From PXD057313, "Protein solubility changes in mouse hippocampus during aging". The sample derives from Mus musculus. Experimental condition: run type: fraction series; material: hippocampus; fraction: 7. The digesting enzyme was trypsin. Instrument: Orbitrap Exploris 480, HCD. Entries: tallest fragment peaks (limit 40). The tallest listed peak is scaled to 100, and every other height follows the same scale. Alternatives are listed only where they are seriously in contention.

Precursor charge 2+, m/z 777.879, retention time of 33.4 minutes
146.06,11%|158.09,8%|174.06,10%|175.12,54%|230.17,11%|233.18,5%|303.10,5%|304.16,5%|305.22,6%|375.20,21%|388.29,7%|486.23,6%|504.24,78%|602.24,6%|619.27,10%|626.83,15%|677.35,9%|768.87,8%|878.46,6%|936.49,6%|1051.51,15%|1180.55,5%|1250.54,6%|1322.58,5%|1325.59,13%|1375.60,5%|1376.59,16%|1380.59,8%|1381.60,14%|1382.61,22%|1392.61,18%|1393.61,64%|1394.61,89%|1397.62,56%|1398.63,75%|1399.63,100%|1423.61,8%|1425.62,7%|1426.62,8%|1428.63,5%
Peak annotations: 146.06: a1 | 158.09: y1-17 | 174.06: b1 | 175.12: y1 | 303.10: b2 | 304.16: y2 | 305.22: whole tag | 375.20: y3 | 486.23: y4-18 | 504.24: y4 | 602.24: y5-17 | 619.27: y5 | 626.83: y8(2+) | 768.87: p-18(2+) | 936.49: b5 | 1051.51: b6 | 1180.55: b7
Shortlist: {"[Acetyl]-MESNK[TMTpro]DEAER": "very strong"}
Chemical formula: C56[13C]7H104N16[15N]2O25S
Theoretical neutral mass: 1553.7316 Da
Source protein: DnaJ homolog subfamily B member 12 (Dnajb12, Q9QYI4)
Position in protein: 1-10